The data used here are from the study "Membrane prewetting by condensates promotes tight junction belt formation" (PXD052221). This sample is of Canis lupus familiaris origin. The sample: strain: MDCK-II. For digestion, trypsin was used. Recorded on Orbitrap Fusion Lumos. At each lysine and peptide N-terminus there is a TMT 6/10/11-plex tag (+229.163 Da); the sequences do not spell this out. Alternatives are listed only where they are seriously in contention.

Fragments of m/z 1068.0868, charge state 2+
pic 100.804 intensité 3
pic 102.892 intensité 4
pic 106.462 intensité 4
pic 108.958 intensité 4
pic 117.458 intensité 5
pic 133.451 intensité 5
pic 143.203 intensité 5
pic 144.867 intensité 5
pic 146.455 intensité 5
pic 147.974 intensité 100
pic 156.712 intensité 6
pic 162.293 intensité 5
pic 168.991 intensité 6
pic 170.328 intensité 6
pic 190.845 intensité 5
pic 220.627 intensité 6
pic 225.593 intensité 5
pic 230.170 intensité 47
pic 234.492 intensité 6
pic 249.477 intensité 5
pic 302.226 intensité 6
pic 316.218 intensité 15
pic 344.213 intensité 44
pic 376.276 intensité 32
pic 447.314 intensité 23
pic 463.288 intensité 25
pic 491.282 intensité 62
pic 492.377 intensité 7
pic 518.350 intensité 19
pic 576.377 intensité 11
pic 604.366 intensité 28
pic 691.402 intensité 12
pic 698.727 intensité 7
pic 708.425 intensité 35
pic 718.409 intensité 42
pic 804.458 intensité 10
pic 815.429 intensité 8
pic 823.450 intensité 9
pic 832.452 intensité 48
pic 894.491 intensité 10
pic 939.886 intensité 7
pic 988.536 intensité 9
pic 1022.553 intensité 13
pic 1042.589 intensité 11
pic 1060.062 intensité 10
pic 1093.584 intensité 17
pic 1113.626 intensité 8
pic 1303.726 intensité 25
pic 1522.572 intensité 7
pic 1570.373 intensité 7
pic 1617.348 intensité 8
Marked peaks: 376.276 is y(1) | 447.314 is y(2) | 518.350 is y(3) | 708.425 is y(4) | 823.450 is y(5) | 894.491 is y(6) | 1022.553 is y(7) | 1093.584 is y(8) | 1303.726 is y(10) | 344.213 is b(1) | 491.282 is b(2) | 604.366 is b(3) | 718.409 is b(4) | 832.452 is b(5) | 1042.589 is b(7) | 1113.626 is b(8) | 691.402 is y(4)-17 | 815.429 is b(5)-17 | 316.218 is a(1) | 463.288 is a(2) | 576.377 is a(3) | 804.458 is a(5) | 230.170 is whole tag
Best hit: NFINNPLAQADW(kyn)AAK
P(correct): 90%
Close rivals: none
Chemical formula: C91[13C]8H153N23[15N]2O27; Monoisotopic mass: 2134.1577 Da; Precursor error: +0.6 ppm; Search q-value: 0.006; Protein match: Myosin-9 (MYH9, Q258K2); Species: Canis lupus; Order taken from the database: P6-L7